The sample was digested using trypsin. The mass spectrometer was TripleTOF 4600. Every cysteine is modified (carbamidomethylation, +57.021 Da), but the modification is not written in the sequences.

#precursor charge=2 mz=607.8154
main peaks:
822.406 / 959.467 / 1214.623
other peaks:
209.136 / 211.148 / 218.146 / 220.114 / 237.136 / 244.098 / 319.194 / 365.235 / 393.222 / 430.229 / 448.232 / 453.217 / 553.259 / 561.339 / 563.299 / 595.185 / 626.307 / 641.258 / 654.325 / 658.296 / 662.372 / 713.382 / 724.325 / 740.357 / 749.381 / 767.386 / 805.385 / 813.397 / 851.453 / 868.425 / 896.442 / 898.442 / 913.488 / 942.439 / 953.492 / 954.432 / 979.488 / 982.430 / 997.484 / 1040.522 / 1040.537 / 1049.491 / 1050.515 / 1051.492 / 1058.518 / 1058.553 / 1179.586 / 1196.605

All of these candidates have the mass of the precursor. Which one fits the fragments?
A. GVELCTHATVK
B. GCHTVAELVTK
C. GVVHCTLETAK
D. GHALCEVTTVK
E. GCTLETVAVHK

Choice C, GVVHCTLETAK. Matched b and y ion counts: 1 for A, 0 for B, 12 for C, 0 for D and 0 for E.

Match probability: 0.99
Annotated peaks: p 1214.62 | y8 959.47 | y7 822.41 | y6 662.37 | y3 319.19 | b5 553.26 | b8 896.44 | b7 767.39 | int. VH 237.14 | b4 393.22 | y4-H2O 430.23 | b9 997.48 | y2 218.15 | y9 1058.52 | y4 448.23 | b7-H2O 749.38 | y9-H2O 1040.52 | y7-NH3 805.39 | b10-H2O 1050.52 | y8-NH3 942.44